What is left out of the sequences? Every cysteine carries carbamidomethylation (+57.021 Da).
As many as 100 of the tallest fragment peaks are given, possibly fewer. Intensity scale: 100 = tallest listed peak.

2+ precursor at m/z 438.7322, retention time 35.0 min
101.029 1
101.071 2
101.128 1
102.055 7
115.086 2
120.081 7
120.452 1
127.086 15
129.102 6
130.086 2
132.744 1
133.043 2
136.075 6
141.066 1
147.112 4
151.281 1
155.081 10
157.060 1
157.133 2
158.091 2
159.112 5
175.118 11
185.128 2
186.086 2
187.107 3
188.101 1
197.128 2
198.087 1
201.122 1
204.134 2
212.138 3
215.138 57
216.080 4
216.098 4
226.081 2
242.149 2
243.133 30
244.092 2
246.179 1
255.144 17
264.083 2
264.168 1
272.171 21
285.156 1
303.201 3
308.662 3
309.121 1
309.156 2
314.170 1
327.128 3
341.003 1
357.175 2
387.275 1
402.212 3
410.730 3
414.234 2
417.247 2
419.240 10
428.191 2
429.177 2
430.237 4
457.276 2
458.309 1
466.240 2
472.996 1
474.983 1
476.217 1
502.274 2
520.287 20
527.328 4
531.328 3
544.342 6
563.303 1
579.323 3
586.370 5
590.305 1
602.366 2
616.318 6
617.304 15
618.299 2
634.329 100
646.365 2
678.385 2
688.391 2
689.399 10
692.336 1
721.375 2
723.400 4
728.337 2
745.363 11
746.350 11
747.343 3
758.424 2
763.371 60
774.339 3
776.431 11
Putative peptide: IENTFPR [99%]
Modified residues: none | Precursor mass error: -0.3 ppm | Backbone bonds with an ion: 6 of 6 | Observed mass: 875.450 Da
Interpreted peaks: Imm-E (102.055), Imm-F (120.081), y1-NH3+ (158.091), y1+ (175.118), int NT-CO (188.101), int NT-H2O (198.087), a2+ (215.138), int NT (216.098), int EN-H2O (226.081), b2+ (243.133), int EN (244.092), y2-NH3+ (255.144), y2+ (272.171), y5-H2O++ (308.662), y5-NH3++ (309.156), b3+ (357.175), y3-NH3+ (402.212), y3+ (419.240), y4-H2O+ (502.274), y4+ (520.287), y5-H2O+ (616.318), y5-NH3+ (617.304), y5+ (634.329), y6-H2O+ (745.363), y6-NH3+ (746.350), y6+ (763.371)

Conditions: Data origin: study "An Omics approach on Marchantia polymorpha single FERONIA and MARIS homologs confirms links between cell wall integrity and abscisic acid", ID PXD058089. Source species: Marchantia polymorpha. The sample: run type: fraction series; material: thallus with rhizoids; pooled conditions: Tak-1, Tak-2, Mpfer-1, Mpmri-1; extract: strong cation exchange fractionation; fraction: SCX fraction 7. Protease for the digest: trypsin. Acquisition details: instrument Q Exactive Plus, fragmentation HCD.